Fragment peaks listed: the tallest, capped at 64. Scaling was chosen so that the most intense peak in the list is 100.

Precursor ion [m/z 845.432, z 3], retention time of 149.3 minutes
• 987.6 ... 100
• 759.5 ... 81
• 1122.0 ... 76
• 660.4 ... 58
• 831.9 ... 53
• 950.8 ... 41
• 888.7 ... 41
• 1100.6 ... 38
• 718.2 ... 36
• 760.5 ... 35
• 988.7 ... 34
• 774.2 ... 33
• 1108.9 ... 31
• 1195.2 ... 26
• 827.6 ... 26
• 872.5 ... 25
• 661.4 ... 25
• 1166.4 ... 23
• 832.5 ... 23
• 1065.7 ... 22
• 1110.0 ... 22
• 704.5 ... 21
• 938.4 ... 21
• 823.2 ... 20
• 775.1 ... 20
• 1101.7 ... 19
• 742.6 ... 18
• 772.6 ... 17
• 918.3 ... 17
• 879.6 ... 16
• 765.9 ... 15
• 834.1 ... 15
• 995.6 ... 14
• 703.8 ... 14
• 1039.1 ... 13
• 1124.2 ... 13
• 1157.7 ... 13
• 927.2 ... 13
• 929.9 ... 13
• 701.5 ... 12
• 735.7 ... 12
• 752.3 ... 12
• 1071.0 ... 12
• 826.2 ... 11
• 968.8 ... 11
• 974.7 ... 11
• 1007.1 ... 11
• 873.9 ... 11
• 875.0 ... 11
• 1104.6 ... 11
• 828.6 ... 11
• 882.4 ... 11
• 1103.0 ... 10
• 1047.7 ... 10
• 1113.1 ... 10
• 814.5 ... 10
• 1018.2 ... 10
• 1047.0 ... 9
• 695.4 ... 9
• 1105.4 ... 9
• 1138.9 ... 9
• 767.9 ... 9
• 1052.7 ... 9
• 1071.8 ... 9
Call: YETQLDEWKQLLDIVNNLDGK (0.99)
Modifications: none
Molecular formula: C113H176N28O38
Monoisotopic mass: 2533.2700 Da
Intensity explained: 52%
Backbone bonds with an ion: 12 of 20
From protein: CTP synthase (pyrG, A6QIX1)
Position in protein: 271-291
Neutral mass: 2533.274 Da
Marked peaks:
m/z 660.4: y6
m/z 759.5: y7
m/z 872.5: y8
m/z 987.6: y9
m/z 1100.6: y10
m/z 735.7: y13^2
m/z 950.8: y16^2
m/z 1007.1: y17^2
m/z 1071.0: y18^2
m/z 1122.0: y19^2
m/z 718.2: b11^2
m/z 831.9: b13^2
m/z 888.7: b14^2
m/z 1108.9: b18^2
m/z 1166.4: b19^2
m/z 760.5: y7 M+1
m/z 988.7: y9 M+1
m/z 1101.7: y10 M+1

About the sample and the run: organism=Staphylococcus aureus subsp. aureus str. Newman. Recorded for this sample: strain: Newman; material: cells; medium: chemically defined medium without methionine; treatment: methionine addition after methionine deprivation; dose: 10 mM methionine; time: 240 min after methionine addition; method: Orbitrap Elite, label-free. Protein digestion was performed with trypsin. Fragmentation by CID. Fragment tolerance: 0.5 m/z.